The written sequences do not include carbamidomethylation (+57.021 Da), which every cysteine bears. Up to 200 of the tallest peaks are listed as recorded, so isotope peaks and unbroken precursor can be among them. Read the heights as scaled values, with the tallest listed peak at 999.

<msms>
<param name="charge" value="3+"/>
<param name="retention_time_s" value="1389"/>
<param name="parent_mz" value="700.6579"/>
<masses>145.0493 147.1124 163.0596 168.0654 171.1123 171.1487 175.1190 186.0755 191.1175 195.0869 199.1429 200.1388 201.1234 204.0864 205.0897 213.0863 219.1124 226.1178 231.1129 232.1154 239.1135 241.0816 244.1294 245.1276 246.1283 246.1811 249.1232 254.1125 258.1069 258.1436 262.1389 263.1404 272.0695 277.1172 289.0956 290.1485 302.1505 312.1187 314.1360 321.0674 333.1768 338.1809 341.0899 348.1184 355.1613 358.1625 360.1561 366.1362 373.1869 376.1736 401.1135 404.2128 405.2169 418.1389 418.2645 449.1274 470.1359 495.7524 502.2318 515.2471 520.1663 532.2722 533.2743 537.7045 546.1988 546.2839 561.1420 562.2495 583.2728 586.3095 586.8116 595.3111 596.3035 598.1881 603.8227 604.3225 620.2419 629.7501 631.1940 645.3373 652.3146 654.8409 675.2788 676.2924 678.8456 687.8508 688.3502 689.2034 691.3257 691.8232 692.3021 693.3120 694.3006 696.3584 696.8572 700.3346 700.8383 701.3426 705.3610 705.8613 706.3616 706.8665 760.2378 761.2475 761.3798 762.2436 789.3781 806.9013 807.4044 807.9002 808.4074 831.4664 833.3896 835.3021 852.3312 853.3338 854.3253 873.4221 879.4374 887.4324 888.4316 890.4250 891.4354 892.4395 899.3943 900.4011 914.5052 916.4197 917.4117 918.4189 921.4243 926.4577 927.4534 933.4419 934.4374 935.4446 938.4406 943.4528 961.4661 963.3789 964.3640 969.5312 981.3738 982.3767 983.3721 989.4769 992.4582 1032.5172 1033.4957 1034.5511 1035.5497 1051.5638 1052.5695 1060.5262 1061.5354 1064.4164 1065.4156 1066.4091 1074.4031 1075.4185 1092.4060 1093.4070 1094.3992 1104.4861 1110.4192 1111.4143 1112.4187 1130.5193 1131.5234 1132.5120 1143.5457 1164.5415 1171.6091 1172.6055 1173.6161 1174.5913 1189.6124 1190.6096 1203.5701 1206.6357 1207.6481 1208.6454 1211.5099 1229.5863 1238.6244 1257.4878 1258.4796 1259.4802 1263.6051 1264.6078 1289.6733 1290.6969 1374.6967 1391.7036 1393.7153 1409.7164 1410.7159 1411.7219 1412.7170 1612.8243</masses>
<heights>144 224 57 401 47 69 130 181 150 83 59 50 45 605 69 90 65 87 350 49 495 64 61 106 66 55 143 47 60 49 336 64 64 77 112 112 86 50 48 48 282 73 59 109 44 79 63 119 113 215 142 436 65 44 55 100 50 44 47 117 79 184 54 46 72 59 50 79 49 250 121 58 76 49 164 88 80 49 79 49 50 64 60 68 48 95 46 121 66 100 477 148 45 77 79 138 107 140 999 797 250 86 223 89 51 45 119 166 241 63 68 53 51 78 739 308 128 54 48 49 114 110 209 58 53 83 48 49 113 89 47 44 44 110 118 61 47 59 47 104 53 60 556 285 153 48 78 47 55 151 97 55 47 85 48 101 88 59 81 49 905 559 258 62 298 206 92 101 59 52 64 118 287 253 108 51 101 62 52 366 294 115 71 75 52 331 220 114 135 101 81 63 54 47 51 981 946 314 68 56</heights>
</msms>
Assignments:
- 147.11: y1
- 168.07: HexNAc-2H2O
- 186.08: HexNAc-H2O
- 204.09: HexNAc
- 205.09: HexNAc+i
- 239.11: b2
- 358.16: b3-H2O
- 366.14: HexHexNAc
- 376.17: b3
- 562.25: b4
- 603.82: Y0(2+)
- 604.32: Y0(2+)+i
- 676.29: b5
- 705.36: Y1(2+)
- 705.86: Y1(2+)+i
- 706.36: Y1(2+)+2i
- 706.87: Y1(2+)+3i
- 761.38: a6
- 789.38: b6
- 806.90: Y2(2+)
- 807.40: Y2(2+)+i
- 807.90: Y2(2+)+2i
- 808.41: Y2(2+)+3i
- 890.43: b7
- 891.44: b7+i
- 892.44: b7+2i
- 943.45: b8-H2O
- 1060.53: b9
- 1061.54: b9+i
- 1206.64: Y0
- 1207.65: Y0+i
- 1208.65: Y0+2i
- 1409.72: Y1
- 1410.72: Y1+i
- 1411.72: Y1+2i
- 1412.72: Y1+3i
Peptide matches:
- THHWN[Glycan:HexNAc2Hex3]ITAVK isolated at M+1, 90%
PTMs: an N-glycan of composition HexNAc2Hex3 on N5; Formula: C89H139N19O39; Calculated monoisotopic mass: 2097.9478 Da; Explained intensity: 33%; Bonds covered: 7 of 9; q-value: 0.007; Protein: Alpha-2-macroglobulin-like protein 1 (A2ML1, A8K2U0); Location: 853-862; Organism: Homo sapiens; Neutral mass: 2098.952 Da (M+1 peak)

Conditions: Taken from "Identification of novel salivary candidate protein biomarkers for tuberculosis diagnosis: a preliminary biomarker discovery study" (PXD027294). The sample is from Homo sapiens. Salivary proteins methanol/chloroform precipitated, FASP trypsin digestion, C18 desalting; nanoLC C18 (60 min 6-40% acetonitrile gradient) on Q Exactive Orbitrap, top-10 data-dependent acquisition, positive mode. Experimental condition: material: saliva. Proteolysis was carried out with trypsin. Acquired on Q Exactive with HCD.